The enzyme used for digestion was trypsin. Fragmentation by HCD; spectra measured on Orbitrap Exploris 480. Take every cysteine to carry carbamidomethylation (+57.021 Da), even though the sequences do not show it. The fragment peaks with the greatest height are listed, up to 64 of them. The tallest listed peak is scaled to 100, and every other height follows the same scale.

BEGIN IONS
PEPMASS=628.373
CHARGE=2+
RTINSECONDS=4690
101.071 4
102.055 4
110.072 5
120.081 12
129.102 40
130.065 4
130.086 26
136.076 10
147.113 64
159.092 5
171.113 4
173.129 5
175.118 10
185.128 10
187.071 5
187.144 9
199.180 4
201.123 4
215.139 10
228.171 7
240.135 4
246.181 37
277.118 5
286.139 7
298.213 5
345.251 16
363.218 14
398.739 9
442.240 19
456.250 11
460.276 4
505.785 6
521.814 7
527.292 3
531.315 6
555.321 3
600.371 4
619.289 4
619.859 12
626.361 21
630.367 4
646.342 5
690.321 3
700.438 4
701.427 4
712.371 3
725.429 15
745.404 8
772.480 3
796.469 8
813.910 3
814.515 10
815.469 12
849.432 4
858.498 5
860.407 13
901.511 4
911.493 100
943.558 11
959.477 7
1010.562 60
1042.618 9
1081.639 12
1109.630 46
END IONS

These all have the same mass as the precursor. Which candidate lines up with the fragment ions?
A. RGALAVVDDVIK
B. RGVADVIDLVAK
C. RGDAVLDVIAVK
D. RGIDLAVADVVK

Candidate D.

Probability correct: 0.99
Identified fragments: b9+ = 911.493 | y1+ = 147.113 | b10+ = 1010.562 | b11+ = 1109.630 | y1-H2O+ = 129.102 | y2+ = 246.181 | y1-NH3+ = 130.086 | b6+ = 626.361 | b4+ = 442.240 | y3+ = 345.251 | b7+ = 725.429 | b7++ = 363.218 | a11+ = 1081.639 | precursor-NH3++ = 619.859 | b9++ = 456.250 | internal LA = 185.128 | y10+ = 1042.618 | b8++ = 398.739 | b8+ = 796.469 | internal GID = 286.139 | y2-H2O+ = 228.171 | y10++ = 521.814 | b10++ = 505.785 | y5+ = 531.315 | internal AD = 187.071 | internal GI = 171.113 | y4+ = 460.276 | b5+ = 555.321